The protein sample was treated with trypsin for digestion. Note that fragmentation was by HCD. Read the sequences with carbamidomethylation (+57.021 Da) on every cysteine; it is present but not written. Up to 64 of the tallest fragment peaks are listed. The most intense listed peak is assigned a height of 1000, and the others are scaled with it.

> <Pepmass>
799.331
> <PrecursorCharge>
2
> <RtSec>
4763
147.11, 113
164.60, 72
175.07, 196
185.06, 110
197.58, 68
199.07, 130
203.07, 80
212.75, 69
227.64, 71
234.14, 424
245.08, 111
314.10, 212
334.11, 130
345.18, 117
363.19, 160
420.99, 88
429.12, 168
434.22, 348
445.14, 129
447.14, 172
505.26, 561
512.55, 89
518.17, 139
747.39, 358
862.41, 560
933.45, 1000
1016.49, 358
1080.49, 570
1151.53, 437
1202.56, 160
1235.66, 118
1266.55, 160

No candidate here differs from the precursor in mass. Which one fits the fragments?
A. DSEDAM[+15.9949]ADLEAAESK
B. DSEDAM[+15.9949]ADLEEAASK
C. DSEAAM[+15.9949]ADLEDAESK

DSEDAM[+15.9949]ADLEAAESK, listed as A. In terms of matched b and y ions, the counts are 14 for A, 12 for B and 6 for C.

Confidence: near certain, 99%
Ions assigned:
147.11 → y1
175.07 → a2
185.06 → b2-H2O
203.07 → b2
234.14 → y2
245.08 → internal ED
314.10 → b3-H2O
334.11 → internal DAM[+15.9949]
345.18 → y3-H2O
363.19 → y3
429.12 → b4-H2O
434.22 → y4
447.14 → b4
505.26 → y5
518.17 → b5
747.39 → y7
862.41 → y8
933.45 → y9
1016.49 → y10-CH4SO
1080.49 → y10
1151.53 → y11
1202.56 → y12-CH4SO
1266.55 → y12